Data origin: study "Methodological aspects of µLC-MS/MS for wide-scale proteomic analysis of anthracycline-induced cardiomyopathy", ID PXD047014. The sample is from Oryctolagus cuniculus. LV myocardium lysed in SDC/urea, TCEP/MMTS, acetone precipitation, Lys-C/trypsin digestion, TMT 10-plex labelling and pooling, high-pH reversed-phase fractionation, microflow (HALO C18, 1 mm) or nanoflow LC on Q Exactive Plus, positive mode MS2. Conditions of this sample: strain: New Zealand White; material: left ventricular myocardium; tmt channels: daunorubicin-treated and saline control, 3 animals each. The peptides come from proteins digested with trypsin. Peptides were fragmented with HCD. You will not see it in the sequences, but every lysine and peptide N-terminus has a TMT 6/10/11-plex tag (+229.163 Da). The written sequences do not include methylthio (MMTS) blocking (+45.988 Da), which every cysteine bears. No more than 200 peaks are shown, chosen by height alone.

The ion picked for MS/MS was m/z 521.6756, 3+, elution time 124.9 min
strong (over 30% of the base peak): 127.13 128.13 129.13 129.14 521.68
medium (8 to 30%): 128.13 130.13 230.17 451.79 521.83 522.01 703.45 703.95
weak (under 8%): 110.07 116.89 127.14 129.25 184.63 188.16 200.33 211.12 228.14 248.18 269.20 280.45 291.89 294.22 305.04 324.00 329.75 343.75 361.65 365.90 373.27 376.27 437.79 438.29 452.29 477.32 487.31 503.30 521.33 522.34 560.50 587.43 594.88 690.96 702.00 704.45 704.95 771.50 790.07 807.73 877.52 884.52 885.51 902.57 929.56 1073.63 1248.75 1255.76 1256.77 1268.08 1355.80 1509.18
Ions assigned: 376.27: y1+ +K, 477.32: y2+ +T, 877.52: y6+, 587.43: b1+ +K, 294.22: b1++, 343.75: b2++ +V, 902.57: b4+ +SE, 451.79: b4++, 487.31: b5++ +A, 521.68: p+++, 230.17: cleaved tag, 127.13: reporter ion, 127.14: reporter ion, 128.13: reporter ion, 128.13: reporter ion, 129.13: reporter ion, 129.14: reporter ion, 130.13: reporter ion, 452.29: b4++ isotope, 522.01: p+++ isotope, 522.34: p+++ 2nd isotope
Rank 1: KVSEALTK, 99%
PTMs: only the fixed ones; Elemental formula: C62[13C]12H130N13[15N]3O19; Theoretical neutral mass: 1562.0012 Da; Precursor mass error: +2.4 ppm; Share of listed intensity explained: 69%; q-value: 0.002